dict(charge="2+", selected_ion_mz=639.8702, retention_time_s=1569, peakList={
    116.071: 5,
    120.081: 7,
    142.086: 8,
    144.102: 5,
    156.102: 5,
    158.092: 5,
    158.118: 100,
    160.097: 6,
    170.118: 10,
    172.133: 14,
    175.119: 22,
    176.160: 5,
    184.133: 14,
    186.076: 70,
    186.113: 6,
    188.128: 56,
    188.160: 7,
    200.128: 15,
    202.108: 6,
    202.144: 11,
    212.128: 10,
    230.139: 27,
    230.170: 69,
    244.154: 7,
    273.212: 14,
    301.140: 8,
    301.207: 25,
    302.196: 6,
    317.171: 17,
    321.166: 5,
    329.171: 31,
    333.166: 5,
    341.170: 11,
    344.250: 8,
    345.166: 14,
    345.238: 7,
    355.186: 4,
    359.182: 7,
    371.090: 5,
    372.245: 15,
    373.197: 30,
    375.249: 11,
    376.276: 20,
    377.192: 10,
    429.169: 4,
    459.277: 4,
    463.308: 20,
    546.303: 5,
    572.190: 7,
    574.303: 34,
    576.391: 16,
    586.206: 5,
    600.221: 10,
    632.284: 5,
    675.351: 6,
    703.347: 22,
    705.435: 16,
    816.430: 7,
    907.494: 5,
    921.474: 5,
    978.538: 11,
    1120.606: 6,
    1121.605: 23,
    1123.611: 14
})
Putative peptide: [TMT6plex]-AASDELSK[TMT6plex] (confidence 99%)
Mods: a TMT 6/10/11-plex tag on the N-terminus and a TMT 6/10/11-plex tag on K8; Calculated monoisotopic mass: 1277.7233 Da; Precursor error: +2.0 ppm; Matched intensity: 30%; Cleavages seen: 7 of 7; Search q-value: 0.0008; From protein: Vinculin (Vcl, Q64727); Residues: 785-792; Measured neutral mass: 1277.726 Da
Assignments: 230.170 is tag ion, 273.212 is a1+, 301.207 is b1+, 344.250 is a2+, 372.245 is b2+, 376.276 is y1+, 459.277 is b3+, 463.308 is y2+, 574.303 is b4+, 576.391 is y3+, 675.351 is a5+, 703.347 is b5+, 705.435 is y4+, 816.430 is b6+, 907.494 is y6+, 978.538 is y7+

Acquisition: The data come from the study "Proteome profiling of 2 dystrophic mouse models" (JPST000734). The analysed material came from Mus musculus. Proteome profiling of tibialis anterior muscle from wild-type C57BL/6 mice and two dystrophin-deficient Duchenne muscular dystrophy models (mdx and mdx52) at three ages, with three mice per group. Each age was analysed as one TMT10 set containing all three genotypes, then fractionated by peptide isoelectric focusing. Sample conditions: strain: C57BL/6 background; material: tibialis anterior muscle; health: mixed: healthy and Duchenne muscular dystrophy models; time: 80 weeks of age; multiplexed genotypes: wild type, mdx, mdx52 (3 mice each); fraction: IEF fraction 15. Proteins were cut into peptides with trypsin. For these measurements the instrument was Q Exactive and fragmentation was done by HCD.